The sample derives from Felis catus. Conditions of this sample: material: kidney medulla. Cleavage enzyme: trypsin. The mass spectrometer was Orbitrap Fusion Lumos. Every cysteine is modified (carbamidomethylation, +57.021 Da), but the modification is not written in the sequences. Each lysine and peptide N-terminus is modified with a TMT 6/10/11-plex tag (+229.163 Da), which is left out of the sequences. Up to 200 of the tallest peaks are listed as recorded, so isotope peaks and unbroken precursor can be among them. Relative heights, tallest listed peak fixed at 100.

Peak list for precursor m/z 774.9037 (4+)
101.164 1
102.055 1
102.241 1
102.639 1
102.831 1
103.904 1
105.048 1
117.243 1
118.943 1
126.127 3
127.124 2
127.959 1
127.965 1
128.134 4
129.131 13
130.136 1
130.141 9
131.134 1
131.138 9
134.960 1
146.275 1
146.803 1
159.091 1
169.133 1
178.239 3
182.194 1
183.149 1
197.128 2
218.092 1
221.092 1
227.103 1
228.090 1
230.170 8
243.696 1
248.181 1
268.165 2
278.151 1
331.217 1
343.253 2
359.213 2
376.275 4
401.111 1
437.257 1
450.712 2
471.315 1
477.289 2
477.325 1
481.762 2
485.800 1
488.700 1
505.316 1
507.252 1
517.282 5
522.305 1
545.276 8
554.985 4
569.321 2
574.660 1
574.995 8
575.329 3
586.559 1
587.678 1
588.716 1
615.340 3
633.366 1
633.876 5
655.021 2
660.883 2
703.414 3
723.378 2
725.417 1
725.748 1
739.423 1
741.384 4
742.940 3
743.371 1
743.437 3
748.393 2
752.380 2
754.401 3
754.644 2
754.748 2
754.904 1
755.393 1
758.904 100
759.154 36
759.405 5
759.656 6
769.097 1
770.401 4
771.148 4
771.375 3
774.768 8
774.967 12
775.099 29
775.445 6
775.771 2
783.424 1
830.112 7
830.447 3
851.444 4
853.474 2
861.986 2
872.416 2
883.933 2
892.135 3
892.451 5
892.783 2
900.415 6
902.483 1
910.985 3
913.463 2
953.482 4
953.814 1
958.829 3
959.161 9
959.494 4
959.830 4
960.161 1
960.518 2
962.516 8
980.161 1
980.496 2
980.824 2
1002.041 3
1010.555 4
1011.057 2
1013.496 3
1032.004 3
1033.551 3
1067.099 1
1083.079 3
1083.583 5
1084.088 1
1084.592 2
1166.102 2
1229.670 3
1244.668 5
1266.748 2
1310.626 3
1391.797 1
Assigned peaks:
376.275: y_1+ +K
485.800: y_6++
1266.748: y_9+ +PAQ
633.876: y_9++
861.986: y_12++ +NWR
574.995: y_12+++
851.444: y_19+++
913.463: y_21+++ +GE
359.213: b_1+ +E
545.276: b_3+ +GE
771.375: b_5+ +PE
900.415: b_6+ +E
1013.496: b_7+ +L
477.289: y_6-NH3++
703.414: y_10-NH3++
853.474: y_12-NH3++
910.985: y_13-NH3++
960.518: y_14-NH3++
1033.551: y_15-H2O++
1310.626: b_10-CH4SO+
331.217: a_1+
517.282: a_3+
743.371: a_5+
872.416: a_6+
758.904: p-CH4SO++++
770.401: p-H2O++++
102.055: immonium E
159.091: immonium W
230.170: tag ion
126.127: reporter
127.124: reporter
128.134: reporter
129.131: reporter
130.136: reporter
130.141: reporter
131.134: reporter
131.138: reporter
575.329: y_12+++ iso1
759.154: p-CH4SO++++ iso1
759.405: p-CH4SO++++ iso2
759.656: p-CH4SO++++ iso3
Likeliest peptide: EGEPEELM(+15.99)VDNWRPAQPLNNRK
How sure: 90%
PTMs: oxidation on M8 | Formula: C128[13C]8H216N36[15N]2O42S | Cleavages seen: 9 of 21 | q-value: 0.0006 | Protein: Carbonic anhydrase (CA2, A0ABI7XXQ5) | Location: 236-257 | Stretches of unproven order: G2-E3, P4-E5, M8-D10, N11-R13, P14-Q16, P17-R21